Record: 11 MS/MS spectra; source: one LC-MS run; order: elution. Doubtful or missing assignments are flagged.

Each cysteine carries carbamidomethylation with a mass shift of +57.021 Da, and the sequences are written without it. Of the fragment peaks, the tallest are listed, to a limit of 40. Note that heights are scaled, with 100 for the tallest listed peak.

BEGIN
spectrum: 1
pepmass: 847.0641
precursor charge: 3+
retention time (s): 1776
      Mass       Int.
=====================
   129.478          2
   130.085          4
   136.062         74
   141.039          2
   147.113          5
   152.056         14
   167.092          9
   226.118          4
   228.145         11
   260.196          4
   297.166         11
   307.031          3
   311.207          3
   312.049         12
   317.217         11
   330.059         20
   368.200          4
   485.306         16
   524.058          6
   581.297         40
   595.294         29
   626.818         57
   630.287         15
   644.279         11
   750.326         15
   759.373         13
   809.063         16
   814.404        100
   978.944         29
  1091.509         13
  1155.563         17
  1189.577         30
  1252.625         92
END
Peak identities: 814.404 -> precursor-98(3+) | 1252.625 -> y14 | 626.818 -> y14(2+) | 1189.577 -> b15-98 | 978.944 -> b24-98(2+) | 595.294 -> b15-98(2+) | 1155.563 -> y13 | 485.306 -> y5 | 750.326 -> b8 | 1091.509 -> b27-98(2+) | 297.166 -> b3-98 | 644.279 -> b15(2+) | 317.217 -> y3 | 228.145 -> b2 | 147.113 -> y1 | 226.118 -> int(PAG) | 260.196 -> y2 | 130.085 -> y1-17 | 368.200 -> b4-98
Best hit: RAS[+79.9663]AAAAAGGGATGHPGGGQGAENPAGLK
Assignment confidence: 0.90
Could also be: none
Monoisotopic mass: 2538.1725 Da; Cleavages seen: 8 of 28

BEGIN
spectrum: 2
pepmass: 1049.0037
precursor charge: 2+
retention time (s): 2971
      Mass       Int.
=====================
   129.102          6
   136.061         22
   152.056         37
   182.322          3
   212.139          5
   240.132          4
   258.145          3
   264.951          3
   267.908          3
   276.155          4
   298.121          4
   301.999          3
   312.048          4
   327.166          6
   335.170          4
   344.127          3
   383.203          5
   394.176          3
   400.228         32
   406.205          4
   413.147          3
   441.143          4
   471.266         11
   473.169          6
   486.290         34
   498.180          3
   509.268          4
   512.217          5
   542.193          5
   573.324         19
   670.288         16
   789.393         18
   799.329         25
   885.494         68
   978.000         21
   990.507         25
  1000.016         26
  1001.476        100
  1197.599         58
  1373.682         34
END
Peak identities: 885.494 -> y9 | 1373.682 -> y14 | 400.228 -> y4 | 1000.016 -> precursor-98(2+) | 471.266 -> y5 | 383.203 -> y4-17 | 212.139 -> b2-98
Best hit: KT[+79.9663]SLDVSNSAEPGFLAPGAR
Assignment confidence: 0.45
Could also be: KTS[+79.9663]LDVSNSAEPGFLAPGAR (prob. 0.35); KTSLDVSNS[+79.9663]AEPGFLAPGAR (prob. 0.05)

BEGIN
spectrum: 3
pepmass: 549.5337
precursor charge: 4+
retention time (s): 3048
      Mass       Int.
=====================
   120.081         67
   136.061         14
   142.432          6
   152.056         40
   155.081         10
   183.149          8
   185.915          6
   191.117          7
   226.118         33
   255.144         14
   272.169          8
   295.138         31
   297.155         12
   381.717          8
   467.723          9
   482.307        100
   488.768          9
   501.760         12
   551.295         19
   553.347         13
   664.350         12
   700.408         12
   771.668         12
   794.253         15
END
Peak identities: 482.307 -> y4 | 120.081 -> Imm-F | 226.118 -> int(PQ) | 295.138 -> b3-98 | 551.295 -> b12-98(2+) | 255.144 -> y2-17 | 553.347 -> y5 | 297.155 -> int(QPA) | 700.408 -> y6 | 501.760 -> b11-98(2+) | 155.081 -> int(PG) | 272.169 -> y2
Best hit: S[+79.9663]PQPARPGSAAVPGAAFAPIPR
Assignment confidence: 0.85
Could also be: other (prob. 0.15)
Monoisotopic mass: 2194.1048 Da; Cleavages seen: 4 of 21

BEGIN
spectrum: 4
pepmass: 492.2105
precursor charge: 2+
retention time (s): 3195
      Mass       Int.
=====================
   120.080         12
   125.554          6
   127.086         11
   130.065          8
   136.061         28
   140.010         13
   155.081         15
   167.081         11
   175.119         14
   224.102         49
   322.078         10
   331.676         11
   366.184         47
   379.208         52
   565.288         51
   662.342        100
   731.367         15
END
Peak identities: 662.342 -> y5 | 379.208 -> y3 | 565.288 -> y4 | 224.102 -> b3-98 | 366.184 -> y6-98(2+) | 731.367 -> y6-98 | 155.081 -> b2 | 175.119 -> y1 | 120.080 -> Imm-F | 331.676 -> y5(2+) | 127.086 -> a2 | 322.078 -> b3
Best hit: GPS[+79.9663]PWGFR
Assignment confidence: 0.99
Could also be: none
Monoisotopic mass: 982.4062 Da; Cleavages seen: 5 of 7

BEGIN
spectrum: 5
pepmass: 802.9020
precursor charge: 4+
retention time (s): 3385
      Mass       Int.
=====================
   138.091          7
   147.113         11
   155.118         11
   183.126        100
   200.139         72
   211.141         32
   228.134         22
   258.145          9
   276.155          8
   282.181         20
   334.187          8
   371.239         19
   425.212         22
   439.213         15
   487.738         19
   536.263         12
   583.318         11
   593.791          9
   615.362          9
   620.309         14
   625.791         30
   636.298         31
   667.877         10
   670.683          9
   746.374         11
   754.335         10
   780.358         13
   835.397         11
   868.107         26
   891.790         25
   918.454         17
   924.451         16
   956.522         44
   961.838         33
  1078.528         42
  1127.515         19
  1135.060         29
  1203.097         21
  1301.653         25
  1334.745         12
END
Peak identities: 200.139 -> a2 | 1078.528 -> y20-98(2+) | 1135.060 -> y21-98(2+) | 1301.653 -> y24-98(2+) | 228.134 -> b2 | 425.212 -> int(HLSS) | 282.181 -> int(PIA) | 1127.515 -> y20(2+) | 918.454 -> y16(2+) | 924.451 -> y25(3+) | 835.397 -> y22(3+) | 147.113 -> y1 | 258.145 -> y2-18 | 615.362 -> int(PIAPVH) | 334.187 -> int(PVH) | 276.155 -> y2
Best hit: QVPIAPVHLSSEDGGDRLSTHELTS[+79.9663]LLEK
Assignment confidence: 0.35
Could also be: QVPIAPVHLSSEDGGDRLSTHELT[+79.9663]SLLEK (prob. 0.25); QVPIAPVHLSSEDGGDRLS[+79.9663]THELTSLLEK (prob. 0.15); QVPIAPVHLSSEDGGDRLST[+79.9663]HELTSLLEK (prob. 0.10)

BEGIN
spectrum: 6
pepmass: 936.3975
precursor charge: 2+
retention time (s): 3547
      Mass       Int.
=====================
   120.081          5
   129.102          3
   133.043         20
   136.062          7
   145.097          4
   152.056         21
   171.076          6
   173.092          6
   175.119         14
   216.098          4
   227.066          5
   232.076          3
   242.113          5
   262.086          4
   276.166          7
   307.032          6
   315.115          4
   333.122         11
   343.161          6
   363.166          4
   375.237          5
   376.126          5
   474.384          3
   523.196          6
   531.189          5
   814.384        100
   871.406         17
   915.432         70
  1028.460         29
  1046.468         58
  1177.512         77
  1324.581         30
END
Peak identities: 814.384 -> y6 | 1177.512 -> y9 | 915.432 -> y7 | 1046.468 -> y8 | 1324.581 -> y10 | 1028.460 -> y8-18 | 133.043 -> Imm-C(cam) | 175.119 -> y1 | 333.122 -> b3 | 276.166 -> y2 | 173.092 -> b2 | 523.196 -> int(CTNF) | 376.126 -> int(CTN) | 531.189 -> b5-17 | 375.237 -> y3 | 120.081 -> Imm-F | 216.098 -> int(TN) | 262.086 -> int(CT) | 145.097 -> a2 | 363.166 -> int(TNF) | 315.115 -> b3-18 | 232.076 -> int(AC)
Best hit: TACTNFMMTPY[+79.9663]VVTR
Assignment confidence: 0.99
Could also be: none
Monoisotopic mass: 1870.7817 Da; Cleavages seen: 10 of 14

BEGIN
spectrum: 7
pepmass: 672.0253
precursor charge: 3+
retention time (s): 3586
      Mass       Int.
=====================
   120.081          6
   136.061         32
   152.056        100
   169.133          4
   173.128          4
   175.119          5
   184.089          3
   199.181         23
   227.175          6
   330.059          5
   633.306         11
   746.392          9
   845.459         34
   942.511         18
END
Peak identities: 845.459 -> y7 | 199.181 -> a2 | 942.511 -> y8 | 633.306 -> y5 | 746.392 -> y6 | 227.175 -> b2 | 175.119 -> y1
Best hit: IIAPSRGS[+79.9663]PLPVLSWANR
Assignment confidence: 0.75
Could also be: IIAPS[+79.9663]RGSPLPVLSWANR (prob. 0.15)

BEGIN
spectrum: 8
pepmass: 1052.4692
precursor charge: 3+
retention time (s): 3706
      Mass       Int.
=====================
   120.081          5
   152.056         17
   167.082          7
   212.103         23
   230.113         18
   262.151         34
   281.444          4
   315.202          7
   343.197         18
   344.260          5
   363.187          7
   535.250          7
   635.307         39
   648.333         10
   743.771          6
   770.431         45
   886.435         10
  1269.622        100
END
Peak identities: 1269.622 -> y12 | 635.307 -> y12(2+) | 262.151 -> y2 | 212.103 -> b3-18 | 343.197 -> b4 | 230.113 -> b3 | 886.435 -> y8 | 648.333 -> y6 | 315.202 -> a4 | 535.250 -> y5 | 120.081 -> Imm-F
Best hit: ASALLFS[+79.9663]SDEEDQWNIPASQTHLASDSR
Assignment confidence: 0.50
Could also be: ASALLFSS[+79.9663]DEEDQWNIPASQTHLASDSR (prob. 0.40)

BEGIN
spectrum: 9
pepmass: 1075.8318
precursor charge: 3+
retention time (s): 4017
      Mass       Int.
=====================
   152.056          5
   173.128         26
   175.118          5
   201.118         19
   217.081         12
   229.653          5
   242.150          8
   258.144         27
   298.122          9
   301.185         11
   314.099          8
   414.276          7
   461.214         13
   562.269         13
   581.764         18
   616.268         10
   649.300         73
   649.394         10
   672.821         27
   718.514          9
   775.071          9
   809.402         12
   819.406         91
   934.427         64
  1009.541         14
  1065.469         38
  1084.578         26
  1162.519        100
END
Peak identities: 1162.519 -> y11 | 819.406 -> y8 | 649.300 -> y6 | 934.427 -> y9 | 1065.469 -> y10 | 258.144 -> b3 | 672.821 -> y13-98(2+) | 173.128 -> a2 | 1084.578 -> b11 | 581.764 -> y11(2+) | 1009.541 -> b10-18 | 562.269 -> y5 | 461.214 -> y4 | 217.081 -> int(DT) | 301.185 -> y3 | 616.268 -> y12-98(2+) | 242.150 -> int(GLA)
Best hit: SLGLALTHSFGPSLADTDLS[+79.9663]PMDGISTCGPK
Assignment confidence: 0.75
Could also be: SLGLALTHSFGPS[+79.9663]LADTDLSPMDGISTCGPK (prob. 0.10); SLGLALTHSFGPSLADT[+79.9663]DLSPMDGISTCGPK (prob. 0.05)

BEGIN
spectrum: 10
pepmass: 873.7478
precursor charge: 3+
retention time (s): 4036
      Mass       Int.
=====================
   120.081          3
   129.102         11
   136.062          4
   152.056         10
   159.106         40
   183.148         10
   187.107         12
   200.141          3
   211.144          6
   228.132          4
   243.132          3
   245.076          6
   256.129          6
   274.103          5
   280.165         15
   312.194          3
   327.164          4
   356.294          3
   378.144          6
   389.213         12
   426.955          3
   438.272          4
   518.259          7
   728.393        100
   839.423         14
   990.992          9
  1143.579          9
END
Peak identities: 728.393 -> y6 | 839.423 -> y7-17 | 187.107 -> b2 | 389.213 -> y3 | 129.102 -> y1-18 | 183.148 -> int(PL-28) | 1143.579 -> y9 | 518.259 -> y4 | 378.144 -> int(PLS[+79.9663]) | 211.144 -> int(PL) | 245.076 -> int(DE) | 256.129 -> b3-18 | 274.103 -> int(SAD) | 327.164 -> b4-18 | 312.194 -> int(PLT) | 243.132 -> int(LE)
Best hit: SVSADEVNSPLS[+79.9663]PLTWQPLENQK
Assignment confidence: 0.30
Could also be: SVSADEVNS[+79.9663]PLSPLTWQPLENQK (prob. 0.20); SVS[+79.9663]ADEVNSPLSPLTWQPLENQK (prob. 0.05); other (prob. 0.45)

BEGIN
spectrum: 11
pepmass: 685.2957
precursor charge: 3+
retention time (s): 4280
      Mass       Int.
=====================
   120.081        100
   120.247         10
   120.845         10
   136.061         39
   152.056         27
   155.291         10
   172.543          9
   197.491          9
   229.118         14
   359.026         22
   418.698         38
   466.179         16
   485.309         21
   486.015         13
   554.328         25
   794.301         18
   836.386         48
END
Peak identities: 120.081 -> Imm-F | 836.386 -> y7 | 418.698 -> y7(2+) | 554.328 -> y5-98 | 485.309 -> y4 | 229.118 -> int(VE)
Best hit: CS[+79.9663]PTVAFVEFPSS[+79.9663]PQLK
Assignment confidence: 0.45
Could also be: CSPT[+79.9663]VAFVEFPSS[+79.9663]PQLK (prob. 0.10); other (prob. 0.45)

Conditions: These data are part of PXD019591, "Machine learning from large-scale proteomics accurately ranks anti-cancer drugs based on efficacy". The origin of the sample is Homo sapiens. The sample: material: cancer cell line. The digest was prepared with trypsin. Spectra from Q Exactive Plus.